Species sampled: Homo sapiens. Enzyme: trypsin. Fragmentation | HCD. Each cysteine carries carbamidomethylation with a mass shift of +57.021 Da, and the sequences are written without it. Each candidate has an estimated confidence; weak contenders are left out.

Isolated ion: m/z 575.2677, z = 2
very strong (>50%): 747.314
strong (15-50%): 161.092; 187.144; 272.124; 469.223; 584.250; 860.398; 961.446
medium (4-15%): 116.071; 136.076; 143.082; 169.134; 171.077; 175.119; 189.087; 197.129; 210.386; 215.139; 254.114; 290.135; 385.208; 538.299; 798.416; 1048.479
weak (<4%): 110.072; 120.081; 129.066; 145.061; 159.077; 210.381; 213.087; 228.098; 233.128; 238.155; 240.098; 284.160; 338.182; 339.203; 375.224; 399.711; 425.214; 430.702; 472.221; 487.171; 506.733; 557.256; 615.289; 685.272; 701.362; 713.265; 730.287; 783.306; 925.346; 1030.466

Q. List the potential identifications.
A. TSTIYDMYR (near certain, 99%)

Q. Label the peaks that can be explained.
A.
y1	175.119
y2	338.182
y3	469.223
y4	584.250
y5	747.314
y6	860.398
y6^2	430.702
y7	961.446
y8	1048.479
b2	189.087
b3	290.135
y5-NH3	730.287
y7-H2O^2	472.221
y8-H2O	1030.466
b2-H2O	171.077
b3-H2O	272.124
b4-H2O	385.208
a2	161.092
internal TI-CO	187.144
internal TI-H2O	197.129
internal TI	215.139
imm Y	136.076

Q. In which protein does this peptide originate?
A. Exophilin-5 (EXPH5, Q8NEV8), residues 291 to 299.

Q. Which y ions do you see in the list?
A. y1, y2, y3, y4, y5, y6, y7 and y8.